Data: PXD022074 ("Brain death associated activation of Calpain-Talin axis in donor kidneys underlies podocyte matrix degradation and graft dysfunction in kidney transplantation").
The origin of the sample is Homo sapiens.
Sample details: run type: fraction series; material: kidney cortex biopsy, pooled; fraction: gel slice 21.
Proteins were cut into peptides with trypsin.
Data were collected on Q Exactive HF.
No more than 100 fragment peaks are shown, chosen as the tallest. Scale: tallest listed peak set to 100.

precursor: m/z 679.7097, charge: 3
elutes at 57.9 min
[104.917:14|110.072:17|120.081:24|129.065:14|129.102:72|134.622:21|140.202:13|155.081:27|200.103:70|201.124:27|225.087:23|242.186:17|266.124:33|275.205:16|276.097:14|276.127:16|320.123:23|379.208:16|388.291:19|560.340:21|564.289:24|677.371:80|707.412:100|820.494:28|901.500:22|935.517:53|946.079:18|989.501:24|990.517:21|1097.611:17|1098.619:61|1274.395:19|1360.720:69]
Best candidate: AGAVGAHLPASGLDIFGDLKK (prob. 0.99)
Elemental formula: C92H149N25O27; Cleavages seen: 11 of 20; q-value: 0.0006; Measured neutral mass: 2036.107 Da; Residues whose order the peaks leave open: A1-G2, V4-H7, P9-G12, G17-D18
What each peak is: 275.205 (y2), 388.291 (y3), 560.340 (y5), 707.412 (y6), 820.494 (y7), 935.517 (y8), 1360.720 (y13), 129.065 (b2), 200.103 (b3), 564.289 (b7), 677.371 (b8), 989.501 (b12), 129.102 (y1-H2O), 242.186 (internal LK), 266.124 (internal GAH), 320.123 (internal FGD), 379.208 (internal GAHL), 110.072 (imm. H), 120.081 (imm. F)